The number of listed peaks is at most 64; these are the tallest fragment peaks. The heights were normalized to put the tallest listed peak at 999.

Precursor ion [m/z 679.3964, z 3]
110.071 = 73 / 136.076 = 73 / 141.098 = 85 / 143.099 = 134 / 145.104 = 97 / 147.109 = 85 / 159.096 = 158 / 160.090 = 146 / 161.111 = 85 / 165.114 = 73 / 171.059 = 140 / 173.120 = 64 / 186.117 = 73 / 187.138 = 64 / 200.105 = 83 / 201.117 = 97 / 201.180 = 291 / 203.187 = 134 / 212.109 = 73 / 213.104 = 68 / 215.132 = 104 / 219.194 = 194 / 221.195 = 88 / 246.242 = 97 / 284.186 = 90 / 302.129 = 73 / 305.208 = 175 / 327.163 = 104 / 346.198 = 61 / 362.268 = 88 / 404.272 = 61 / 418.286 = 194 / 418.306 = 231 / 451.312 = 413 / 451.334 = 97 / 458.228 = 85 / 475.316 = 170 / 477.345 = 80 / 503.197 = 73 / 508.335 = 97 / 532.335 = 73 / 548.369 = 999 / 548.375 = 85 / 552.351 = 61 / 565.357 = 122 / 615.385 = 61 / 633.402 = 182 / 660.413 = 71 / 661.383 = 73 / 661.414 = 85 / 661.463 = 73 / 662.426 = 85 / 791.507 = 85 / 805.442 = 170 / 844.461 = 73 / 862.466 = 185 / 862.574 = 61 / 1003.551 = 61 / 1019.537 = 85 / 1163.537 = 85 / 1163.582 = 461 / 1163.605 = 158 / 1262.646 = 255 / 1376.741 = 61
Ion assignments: y1 451.312, b2 475.316, y2 548.369, a3 633.402, y3 661.463, b5 805.442, b6-H2O 844.461, b6 862.466, b8 1163.582, b9 1262.646
Sequences that fit: {"[+304.2054]-LGWGSGWDVLIPK[+304.2054]": "99%"}
Monoisotopic mass: 2035.1716 Da
Precursor error: -2.1 ppm
Share of listed intensity explained: 36%
Bonds covered: 8 of 12
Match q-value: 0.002
From protein: Processing of 1, ribonuclease P/MRP family, (S. cerevisiae) (Pop1, Q8K205)
Position in protein: 642-654
Precursor neutral mass: 2035.167 Da

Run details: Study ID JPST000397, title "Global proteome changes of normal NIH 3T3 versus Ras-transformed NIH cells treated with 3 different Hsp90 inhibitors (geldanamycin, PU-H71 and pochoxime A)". The sample was obtained from Mus musculus. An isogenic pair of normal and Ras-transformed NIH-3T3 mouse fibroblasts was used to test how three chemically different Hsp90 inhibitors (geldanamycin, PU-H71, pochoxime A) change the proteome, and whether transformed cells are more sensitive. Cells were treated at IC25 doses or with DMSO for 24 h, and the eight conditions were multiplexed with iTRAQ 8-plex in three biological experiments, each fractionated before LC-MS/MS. The sample: material: cultured fibroblast cells; time: 24 h treatment; medium: DMEM with 10% fetal bovine serum; mixed in run: normal NIH-3T3 and Ras-transformed NIH-3T3 cells treated with vehicle (DMSO), geldanamycin, PU-H71 or pochoxime A. Protease: trypsin. Data acquired on TripleTOF 5600.